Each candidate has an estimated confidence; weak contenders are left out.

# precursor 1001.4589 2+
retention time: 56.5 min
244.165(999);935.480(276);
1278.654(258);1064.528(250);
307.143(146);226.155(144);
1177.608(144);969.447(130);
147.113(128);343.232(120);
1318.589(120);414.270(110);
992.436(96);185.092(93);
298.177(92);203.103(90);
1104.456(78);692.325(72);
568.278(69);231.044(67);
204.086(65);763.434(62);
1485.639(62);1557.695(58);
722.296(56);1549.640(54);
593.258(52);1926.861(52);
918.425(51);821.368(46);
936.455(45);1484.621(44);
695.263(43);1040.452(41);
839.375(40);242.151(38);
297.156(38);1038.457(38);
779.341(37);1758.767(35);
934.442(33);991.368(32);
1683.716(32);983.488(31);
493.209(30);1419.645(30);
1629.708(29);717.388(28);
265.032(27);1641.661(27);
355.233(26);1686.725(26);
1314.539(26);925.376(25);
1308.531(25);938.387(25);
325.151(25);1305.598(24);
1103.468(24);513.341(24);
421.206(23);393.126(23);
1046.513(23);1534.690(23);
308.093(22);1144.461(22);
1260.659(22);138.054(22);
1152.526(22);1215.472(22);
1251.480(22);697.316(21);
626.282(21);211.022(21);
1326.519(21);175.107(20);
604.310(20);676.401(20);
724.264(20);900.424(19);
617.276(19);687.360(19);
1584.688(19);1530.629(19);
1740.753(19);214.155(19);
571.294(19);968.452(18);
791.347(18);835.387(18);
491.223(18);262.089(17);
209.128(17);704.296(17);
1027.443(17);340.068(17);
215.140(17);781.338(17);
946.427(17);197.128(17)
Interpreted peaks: y1 = 147.113, y2 = 244.165, y3 = 343.232, y4 = 414.270, y5 = 513.341, y6 = 676.401, y7 = 763.434, y9 = 935.480, y10 = 1064.528, y11 = 1177.608, y12 = 1278.654, y13 = 1686.725, b2 = 203.103, b4 = 724.264, b6 = 938.387, b10 = 1326.519, b14 = 1758.767, y2-H2O = 226.155, y10-H2O = 1046.513, b2-H2O = 185.092, b3-H2O = 298.177, b13-H2O = 1641.661, b14-H2O = 1740.753, a2 = 175.107, int(VP) = 197.128, int(TL) = 215.140, int(SYVA) = 421.206
Proposed sequence: TTLC[Glutathione]TLEGDSYVAVPK (prob. 0.90)
Mods: glutathionylation on C4 | Theoretical neutral mass: 2000.9071 Da | Mass error: -1.9 ppm | Intensity explained: 53% | Cleavages seen: 13 of 15 | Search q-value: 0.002 | Source protein: inositol-3-phosphate synthase (SMACR_06543, A0A8S8ZXD5) | Taxon: Sordaria macrospora | Precursor neutral mass: 2000.903 Da | Residues the ladder does not order: G8-D9

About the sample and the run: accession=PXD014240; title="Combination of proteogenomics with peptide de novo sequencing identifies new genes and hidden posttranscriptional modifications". The sample material stems from Sordaria macrospora. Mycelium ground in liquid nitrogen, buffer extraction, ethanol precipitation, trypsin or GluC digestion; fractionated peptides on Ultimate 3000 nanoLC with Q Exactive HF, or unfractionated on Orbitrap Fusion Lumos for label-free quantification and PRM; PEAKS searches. The sample: strain: R19027 (wild type); genotype: wild type; genome: PRJNA391581; material: mycelium; time: 7 days; medium: BMM liquid medium; method: trypsin digestion, pH 8. Proteins were digested with trypsin.